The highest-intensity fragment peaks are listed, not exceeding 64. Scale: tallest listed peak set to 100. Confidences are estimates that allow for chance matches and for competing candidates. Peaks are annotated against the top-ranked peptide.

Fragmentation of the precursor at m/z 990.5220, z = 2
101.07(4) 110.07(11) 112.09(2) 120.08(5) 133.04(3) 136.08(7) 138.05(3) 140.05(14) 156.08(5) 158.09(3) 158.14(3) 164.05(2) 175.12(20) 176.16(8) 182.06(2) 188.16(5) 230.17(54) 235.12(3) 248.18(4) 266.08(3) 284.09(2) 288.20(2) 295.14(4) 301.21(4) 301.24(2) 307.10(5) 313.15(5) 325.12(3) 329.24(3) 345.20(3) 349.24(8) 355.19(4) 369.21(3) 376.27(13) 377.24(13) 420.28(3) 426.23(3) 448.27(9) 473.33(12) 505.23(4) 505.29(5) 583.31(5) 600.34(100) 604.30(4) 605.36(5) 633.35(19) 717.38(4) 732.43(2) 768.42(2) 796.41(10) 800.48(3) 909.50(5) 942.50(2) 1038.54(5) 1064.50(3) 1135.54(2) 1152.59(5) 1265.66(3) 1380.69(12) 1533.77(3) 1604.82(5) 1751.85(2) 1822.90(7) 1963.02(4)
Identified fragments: y1 +R at 175.12 | y2 +L at 288.20 | y5 +PSQ at 600.34 | y8 +NLD at 942.50 | b1 +[+229.1629]-F at 377.24 | b2 +A at 448.27 | b3 +G at 505.29 | b4 +Q at 633.35 | b5 +Y at 796.41 | b6 +L at 909.50 | b7 +E at 1038.54 | b8 +N at 1152.59 | b9 +L at 1265.66 | b10 +D at 1380.69 | y1-NH3 at 158.09 | y5-NH3 at 583.31 | a1 at 349.24 | a2 at 420.28 | a4 at 605.36 | a5 at 768.42 | int PSQ-H2O at 295.14 | int PSQ at 313.15 | int PSQL at 426.23 | imm(Q) at 101.07 | imm(R-NH3) at 112.09 | imm(F) at 120.08 | imm(Y) at 136.08 | tag ion at 230.17
Best hit: [+229.1629]-FAGQYLENLDPSQLR 0.99
Modified residues: a TMT 6/10/11-plex tag on the N-terminus
Mass error: -1.1 ppm
Intensity explained: 66%
Cleavages seen: 12 of 14
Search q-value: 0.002
Observed mass: 1979.029 Da

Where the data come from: The analysed material came from Nematostella vectensis. Sample conditions: material: decellularized mesoglea (extracellular matrix). The peptides result from digestion with trypsin. Measured on Q Exactive.